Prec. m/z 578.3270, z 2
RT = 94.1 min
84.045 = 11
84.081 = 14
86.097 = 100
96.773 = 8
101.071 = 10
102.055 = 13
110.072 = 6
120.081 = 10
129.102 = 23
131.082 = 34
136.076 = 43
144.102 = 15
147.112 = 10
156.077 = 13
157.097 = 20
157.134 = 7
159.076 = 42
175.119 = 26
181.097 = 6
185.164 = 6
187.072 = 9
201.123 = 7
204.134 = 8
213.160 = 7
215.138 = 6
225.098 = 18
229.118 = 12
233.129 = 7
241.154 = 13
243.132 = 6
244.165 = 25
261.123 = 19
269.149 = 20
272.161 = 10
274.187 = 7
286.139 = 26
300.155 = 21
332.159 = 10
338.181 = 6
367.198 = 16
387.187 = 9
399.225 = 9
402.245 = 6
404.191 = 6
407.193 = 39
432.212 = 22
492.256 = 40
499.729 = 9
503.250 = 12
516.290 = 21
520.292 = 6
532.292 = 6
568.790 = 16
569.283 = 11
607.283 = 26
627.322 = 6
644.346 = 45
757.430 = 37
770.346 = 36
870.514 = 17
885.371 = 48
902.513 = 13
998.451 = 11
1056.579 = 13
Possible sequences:
* VGELLQNQVR (near certain)
Monoisotopic mass: 1154.6408 Da | Precursor mass error: -1.1 ppm | Matched intensity: 36% | Bonds covered: 9 of 9 | Order taken from the database: none
Peaks accounted for:
mz,ion
84.045,E-H2O immonium
86.097,L/I immonium
101.071,Q immonium
102.055,E immonium
129.102,a2
157.097,b2
175.119,y1
274.187,y2
286.139,b3
300.155,internal-GEL
399.225,b4
402.245,y3
516.290,y4
627.322,y5-NH3
644.346,y5
757.430,y6
870.514,y7
1056.579,y9

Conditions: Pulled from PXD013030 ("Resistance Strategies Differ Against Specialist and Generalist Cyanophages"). Proteolysis: trypsin. MS2 spectra: HCD, acquired on Q Exactive.